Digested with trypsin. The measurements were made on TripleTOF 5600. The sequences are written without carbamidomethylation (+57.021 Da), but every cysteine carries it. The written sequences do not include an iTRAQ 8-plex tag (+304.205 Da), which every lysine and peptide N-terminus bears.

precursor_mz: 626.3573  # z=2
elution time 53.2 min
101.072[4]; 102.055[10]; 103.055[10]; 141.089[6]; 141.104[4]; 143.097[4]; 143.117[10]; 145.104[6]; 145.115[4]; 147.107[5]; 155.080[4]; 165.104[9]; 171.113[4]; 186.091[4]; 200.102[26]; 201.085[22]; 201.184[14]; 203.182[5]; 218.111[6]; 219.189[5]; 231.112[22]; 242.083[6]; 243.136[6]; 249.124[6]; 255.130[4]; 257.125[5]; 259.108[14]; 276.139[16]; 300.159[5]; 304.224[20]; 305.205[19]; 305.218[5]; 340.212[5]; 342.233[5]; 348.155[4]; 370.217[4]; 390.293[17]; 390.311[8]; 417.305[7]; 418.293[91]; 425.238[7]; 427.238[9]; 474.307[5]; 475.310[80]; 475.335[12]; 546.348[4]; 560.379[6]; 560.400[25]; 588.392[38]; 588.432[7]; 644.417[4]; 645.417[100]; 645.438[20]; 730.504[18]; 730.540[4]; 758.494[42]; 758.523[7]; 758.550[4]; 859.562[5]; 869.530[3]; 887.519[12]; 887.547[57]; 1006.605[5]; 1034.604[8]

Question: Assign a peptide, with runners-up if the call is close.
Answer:
  LGLGLEFQA, probability 99%

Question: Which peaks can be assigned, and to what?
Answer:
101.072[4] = n/a; 102.055[10] = imm. E; 103.055[10] = n/a; 141.089[6] = n/a; 141.104[4] = n/a; 143.097[4] = n/a; 143.117[10] = n/a; 145.104[6] = n/a; 145.115[4] = n/a; 147.107[5] = n/a; 155.080[4] = n/a; 165.104[9] = n/a; 171.113[4] = n/a; 186.091[4] = n/a; 200.102[26] = y2-18; 201.085[22] = y2-17; 201.184[14] = n/a; 203.182[5] = n/a; 218.111[6] = y2; 219.189[5] = n/a; 231.112[22] = n/a; 242.083[6] = n/a; 243.136[6] = n/a; 249.124[6] = n/a; 255.130[4] = n/a; 257.125[5] = n/a; 259.108[14] = n/a; 276.139[16] = n/a; 300.159[5] = n/a; 304.224[20] = n/a; 305.205[19] = n/a; 305.218[5] = n/a; 340.212[5] = n/a; 342.233[5] = n/a; 348.155[4] = y3-17; 370.217[4] = n/a; 390.293[17] = a1; 390.311[8] = n/a; 417.305[7] = n/a; 418.293[91] = b1; 425.238[7] = n/a; 427.238[9] = n/a; 474.307[5] = n/a; 475.310[80] = b2; 475.335[12] = n/a; 546.348[4] = n/a; 560.379[6] = n/a; 560.400[25] = a3; 588.392[38] = b3; 588.432[7] = n/a; 644.417[4] = n/a; 645.417[100] = b4; 645.438[20] = n/a; 730.504[18] = a5; 730.540[4] = n/a; 758.494[42] = b5; 758.523[7] = n/a; 758.550[4] = n/a; 859.562[5] = n/a; 869.530[3] = b6-18; 887.519[12] = n/a; 887.547[57] = b6; 1006.605[5] = a7; 1034.604[8] = b7

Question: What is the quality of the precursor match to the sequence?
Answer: Compared with the calculated m/z (626.3661), the error amounts to -14.1 ppm.